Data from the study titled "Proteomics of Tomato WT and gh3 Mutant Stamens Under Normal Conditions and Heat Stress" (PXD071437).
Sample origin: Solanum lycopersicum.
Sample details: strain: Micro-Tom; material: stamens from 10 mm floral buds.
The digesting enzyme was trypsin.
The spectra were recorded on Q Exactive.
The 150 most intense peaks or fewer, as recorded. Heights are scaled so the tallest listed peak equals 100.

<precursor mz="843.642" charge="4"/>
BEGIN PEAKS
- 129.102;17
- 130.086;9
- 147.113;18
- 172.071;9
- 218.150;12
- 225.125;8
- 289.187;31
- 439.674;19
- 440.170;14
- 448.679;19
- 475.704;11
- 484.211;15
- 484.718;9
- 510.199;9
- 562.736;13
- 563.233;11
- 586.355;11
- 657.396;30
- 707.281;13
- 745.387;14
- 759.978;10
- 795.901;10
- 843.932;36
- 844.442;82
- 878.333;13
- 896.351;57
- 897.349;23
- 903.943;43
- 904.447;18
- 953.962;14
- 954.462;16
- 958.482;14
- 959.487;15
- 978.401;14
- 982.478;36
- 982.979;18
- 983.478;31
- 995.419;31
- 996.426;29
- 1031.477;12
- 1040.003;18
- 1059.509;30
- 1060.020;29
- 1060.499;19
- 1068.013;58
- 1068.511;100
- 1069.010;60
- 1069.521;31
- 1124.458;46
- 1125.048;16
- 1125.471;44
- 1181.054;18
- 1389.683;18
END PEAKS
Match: EQHDQSNGVELGNGTSETVSSEKGEDAPTVAAK
Conf.: probable
Alternatives: -
Formula: C136H219N41O59
Calculated monoisotopic mass: 3370.5397 Da
Cleavages seen: 14 of 32
Source protein: Uncharacterized protein (LOC101243891, A0A3Q7GJN6)
Organism: Solanum lycopersicum
Ions assigned:
- y(1), 147.113
- y(2), 218.150
- y(3), 289.187
- y(6), 586.355
- y(7), 657.396
- y(10), 958.482
- y(14), 1389.683
- y(19)^2+, 953.962
- y(20)^2+, 982.478
- y(22)^2+, 1068.013
- b(4), 510.199
- b(8), 896.351
- b(8)^2+, 448.679
- b(9), 995.419
- b(10), 1124.458
- b(10)^2+, 562.736
- y(1)-H2O, 129.102
- y(1)-NH3, 130.086
- y(22)-NH3^2+, 1059.509
- b(6)-H2O, 707.281
- b(8)-H2O, 878.333
- b(8)-H2O^2+, 439.674
- b(9)-NH3, 978.401
- internal-NG, 172.071
- b(10)^2+ iso1, 563.233
- b(8) iso1, 897.349
- y(19)^2+ iso1, 954.462
- y(10) iso1, 959.487
- y(20)^2+ iso1, 982.979
- y(20)^2+ iso2, 983.478
- b(9) iso1, 996.426
- y(22)-NH3^2+ iso1, 1060.020
- y(22)^2+ iso1, 1068.511
- y(22)^2+ iso2, 1069.010
- b(10) iso1, 1125.471